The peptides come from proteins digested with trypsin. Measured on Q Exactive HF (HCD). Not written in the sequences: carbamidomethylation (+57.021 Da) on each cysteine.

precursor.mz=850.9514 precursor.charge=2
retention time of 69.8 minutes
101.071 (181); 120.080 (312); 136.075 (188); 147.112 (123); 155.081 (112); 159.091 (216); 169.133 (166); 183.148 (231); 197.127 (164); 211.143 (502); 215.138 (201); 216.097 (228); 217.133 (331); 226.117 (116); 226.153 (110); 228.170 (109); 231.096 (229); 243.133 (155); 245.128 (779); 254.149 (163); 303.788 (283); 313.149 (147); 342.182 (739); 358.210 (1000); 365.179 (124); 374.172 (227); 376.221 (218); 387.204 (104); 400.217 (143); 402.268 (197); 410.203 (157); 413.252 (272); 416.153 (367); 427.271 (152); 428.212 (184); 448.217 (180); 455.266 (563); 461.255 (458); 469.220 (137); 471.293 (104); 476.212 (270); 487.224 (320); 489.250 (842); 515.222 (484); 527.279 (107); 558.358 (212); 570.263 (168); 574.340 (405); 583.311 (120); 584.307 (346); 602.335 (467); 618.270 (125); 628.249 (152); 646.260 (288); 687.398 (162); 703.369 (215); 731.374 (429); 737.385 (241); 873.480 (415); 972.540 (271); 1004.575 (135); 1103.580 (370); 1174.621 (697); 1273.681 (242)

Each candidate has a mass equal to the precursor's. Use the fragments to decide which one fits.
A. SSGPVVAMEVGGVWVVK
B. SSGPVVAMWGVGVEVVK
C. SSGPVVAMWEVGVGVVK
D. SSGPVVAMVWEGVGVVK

SSGPVVAMVWEGVGVVK, option D.

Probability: 99%
Fragment matches:
1174.62	y11
873.48	y8
1103.58	y10
972.54	y9
1273.68	y12
159.09	Imm-W
558.36	y6
402.27	y4
428.21	b5
687.40	y7
410.20	b5-H2O
400.22	a5
147.11	y1
228.17	y2-H2O
527.28	b6